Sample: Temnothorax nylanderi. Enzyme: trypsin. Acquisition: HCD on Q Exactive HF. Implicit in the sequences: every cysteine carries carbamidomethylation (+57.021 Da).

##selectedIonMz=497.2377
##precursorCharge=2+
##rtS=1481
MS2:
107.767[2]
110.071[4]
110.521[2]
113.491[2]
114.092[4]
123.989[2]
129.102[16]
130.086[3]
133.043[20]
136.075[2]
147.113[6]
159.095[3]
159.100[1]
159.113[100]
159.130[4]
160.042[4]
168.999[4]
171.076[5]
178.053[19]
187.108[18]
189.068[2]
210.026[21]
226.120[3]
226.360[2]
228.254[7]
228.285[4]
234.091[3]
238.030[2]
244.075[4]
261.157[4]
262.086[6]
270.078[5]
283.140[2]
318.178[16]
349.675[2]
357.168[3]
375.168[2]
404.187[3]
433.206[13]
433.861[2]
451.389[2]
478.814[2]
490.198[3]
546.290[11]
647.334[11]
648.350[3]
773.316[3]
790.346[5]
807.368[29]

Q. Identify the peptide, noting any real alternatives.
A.
1) SVCTLDGNK, 99%

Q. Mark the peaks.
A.
- y1, 147.113
- y2, 261.157
- y3, 318.178
- y4, 433.206
- y5, 546.290
- y6, 647.334
- y7, 807.368
- y7 2+, 404.187
- b2, 187.108
- y1-H2O, 129.102
- y1-NH3, 130.086
- y7-NH3, 790.346
- a2, 159.113
- int(CT-CO), 234.091
- int(CT-H2O), 244.075
- int(CT), 262.086
- int(CTL), 375.168
- int(CTLD), 490.198
- immonium C(cam), 133.043